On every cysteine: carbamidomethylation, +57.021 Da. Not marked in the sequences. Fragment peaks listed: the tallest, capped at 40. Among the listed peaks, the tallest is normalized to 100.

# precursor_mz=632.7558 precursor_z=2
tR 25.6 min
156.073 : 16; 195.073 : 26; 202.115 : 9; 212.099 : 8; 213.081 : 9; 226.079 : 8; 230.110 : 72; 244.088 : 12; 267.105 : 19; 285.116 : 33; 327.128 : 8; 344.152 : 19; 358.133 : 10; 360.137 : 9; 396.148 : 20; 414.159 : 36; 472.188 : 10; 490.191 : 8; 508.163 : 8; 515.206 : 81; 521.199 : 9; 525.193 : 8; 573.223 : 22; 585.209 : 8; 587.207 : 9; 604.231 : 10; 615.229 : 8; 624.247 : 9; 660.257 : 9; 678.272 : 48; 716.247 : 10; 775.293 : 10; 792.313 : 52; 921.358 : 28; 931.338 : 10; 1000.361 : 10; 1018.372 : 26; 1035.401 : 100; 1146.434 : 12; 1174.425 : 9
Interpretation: TQNENYTEEH [0.99]
Molecular formula: C51H73N15O23
Error: -2.6 ppm
Intensity explained: 80%
Cleavages seen: 8 of 9
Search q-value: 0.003
Protein match: Tail fibre protein (gp41, A9J7D2)
Location: 161-170
Neutral mass: 1263.497 Da
Marked peaks: y(1) 156.073 | y(2) 285.116 | y(3) 414.159 | y(4) 515.206 | y(5) 678.272 | y(6) 792.313 | y(7) 921.358 | y(8) 1035.401 | b(2) 230.110 | b(3) 344.152 | y(2)-H2O 267.105 | y(3)-H2O 396.148 | y(5)-H2O 660.257 | y(6)-NH3 775.293 | y(8)-NH3 1018.372 | y(9)-NH3 1146.434 | y(9)-H2O²⁺ 573.223 | b(2)-H2O 212.099 | b(3)-NH3 327.128 | a(2) 202.115 | prec-NH3²⁺ 624.247 | NEN internal 358.133 | TEE internal 360.137 | NENY internal 521.199

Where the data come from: Organism of origin: Pseudomonas phage LUZ19. The digesting enzyme was trypsin. The mass spectrometer used for acquisition was impact II.